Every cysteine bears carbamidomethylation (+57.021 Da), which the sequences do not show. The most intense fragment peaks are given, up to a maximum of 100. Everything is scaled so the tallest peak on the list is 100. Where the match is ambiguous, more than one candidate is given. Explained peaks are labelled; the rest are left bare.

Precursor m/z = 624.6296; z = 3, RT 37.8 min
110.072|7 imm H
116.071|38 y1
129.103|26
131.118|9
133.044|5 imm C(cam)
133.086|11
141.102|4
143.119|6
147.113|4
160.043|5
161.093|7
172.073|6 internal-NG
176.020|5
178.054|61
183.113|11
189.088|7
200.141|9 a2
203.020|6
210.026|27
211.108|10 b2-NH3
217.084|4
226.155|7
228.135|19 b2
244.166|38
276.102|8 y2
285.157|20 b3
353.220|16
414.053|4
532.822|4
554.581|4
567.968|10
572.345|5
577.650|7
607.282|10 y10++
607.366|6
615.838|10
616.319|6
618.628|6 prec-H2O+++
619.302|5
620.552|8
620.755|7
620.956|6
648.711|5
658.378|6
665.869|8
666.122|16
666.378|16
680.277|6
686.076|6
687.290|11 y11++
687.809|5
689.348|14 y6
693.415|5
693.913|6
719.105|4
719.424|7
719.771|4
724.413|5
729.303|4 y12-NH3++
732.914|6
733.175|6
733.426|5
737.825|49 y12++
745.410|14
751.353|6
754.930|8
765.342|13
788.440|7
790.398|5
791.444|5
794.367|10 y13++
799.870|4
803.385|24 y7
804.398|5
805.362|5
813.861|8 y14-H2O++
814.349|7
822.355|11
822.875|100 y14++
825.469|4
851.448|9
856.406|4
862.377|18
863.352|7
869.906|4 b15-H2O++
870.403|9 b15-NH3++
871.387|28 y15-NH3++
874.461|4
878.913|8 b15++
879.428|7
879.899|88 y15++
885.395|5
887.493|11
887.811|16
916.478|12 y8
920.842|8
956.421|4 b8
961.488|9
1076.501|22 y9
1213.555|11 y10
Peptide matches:
- INGITCHCINGRLSCP (0.99)
Mods: only the fixed ones; Elemental formula: C75H126N26O24S3; Theoretical neutral mass: 1870.8600 Da; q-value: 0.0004; Source protein: Mucin-6 (MUC6, Q6W4X9); Position in protein: 739-754; Species: Homo sapiens

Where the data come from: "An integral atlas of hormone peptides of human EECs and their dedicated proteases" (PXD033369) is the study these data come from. The sample analysed here came from Homo sapiens. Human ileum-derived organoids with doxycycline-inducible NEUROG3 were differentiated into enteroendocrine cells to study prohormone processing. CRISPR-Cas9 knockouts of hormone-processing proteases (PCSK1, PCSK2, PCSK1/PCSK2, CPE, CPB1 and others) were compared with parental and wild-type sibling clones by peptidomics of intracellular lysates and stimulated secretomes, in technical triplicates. Lysates: urea lysis, methanol/chloroform peptide extraction; supernatants acidified. Reduction/alkylation, Oasis HLB SPE. Nano-LC C18 (Poroshell 50 cm), 95 min gradient, Orbitrap Exploris 480 DDA, stepped HCD. Sample details: genotype: wild type. Digestion enzyme: none used. Run on Orbitrap Exploris 480.